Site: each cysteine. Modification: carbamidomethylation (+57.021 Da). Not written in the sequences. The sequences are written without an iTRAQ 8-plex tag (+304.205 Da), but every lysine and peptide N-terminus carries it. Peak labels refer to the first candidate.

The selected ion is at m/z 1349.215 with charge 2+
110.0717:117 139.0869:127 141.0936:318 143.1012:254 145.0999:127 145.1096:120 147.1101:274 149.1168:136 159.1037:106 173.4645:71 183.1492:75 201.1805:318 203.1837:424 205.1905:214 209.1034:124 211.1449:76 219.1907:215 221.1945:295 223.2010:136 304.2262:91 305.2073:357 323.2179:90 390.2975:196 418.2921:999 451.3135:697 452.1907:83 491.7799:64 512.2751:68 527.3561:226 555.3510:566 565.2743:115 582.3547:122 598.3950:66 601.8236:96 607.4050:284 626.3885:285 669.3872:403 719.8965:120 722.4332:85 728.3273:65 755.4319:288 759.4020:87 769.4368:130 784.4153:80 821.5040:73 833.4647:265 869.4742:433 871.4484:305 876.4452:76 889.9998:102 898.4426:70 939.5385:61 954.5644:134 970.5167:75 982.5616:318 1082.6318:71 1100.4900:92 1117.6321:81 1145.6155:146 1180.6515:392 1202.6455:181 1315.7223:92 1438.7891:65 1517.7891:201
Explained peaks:
y1+ +K	451.3135
y2+ +M	582.3547
y3+ +S	669.3872
y4+ +D	784.4153
y5+ +S	871.4484
y6+ +V	970.5167
y8+ +PL	1180.6515
b1+ +I	418.2921
b2+ +H	555.3510
b3+ +A	626.3885
b4+ +E	755.4319
b5+ +N	869.4742
b6+ +L	982.5616
b7+ +Y	1145.6155
b8+ +G	1202.6455
b9+ +I	1315.7223
b11+ +SD	1517.7891
b11++	759.4020
a1+	390.2975
a2+	527.3561
a3+	598.3950
a6+	954.5644
a7+	1117.6321
int(PL-CO)	183.1492
int(HA)	209.1034
int(PL)	211.1449
Imm-H	110.0717
Putative IDs:
- IHAENLYGISDPLVSDSMK, probability 0.99
Modifications: only the fixed ones
Monoisotopic mass: 2696.4305 Da
Bond coverage: 16 of 18
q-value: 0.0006
Precursor neutral mass: 2696.415 Da

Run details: The specimen is from Sus scrofa domesticus. Experimental condition: run type: fraction series; strain: Duroc x Landrace x Large White crossbred; material: longissimus dorsi skeletal muscle; multiplexed diets: control (1.31% lysine), lysine deficiency (0.83% lysine), lysine rescue, pooled reference; fraction: 14. The enzyme used for digestion was trypsin. MS instrument: Orbitrap Fusion | fragmentation: HCD.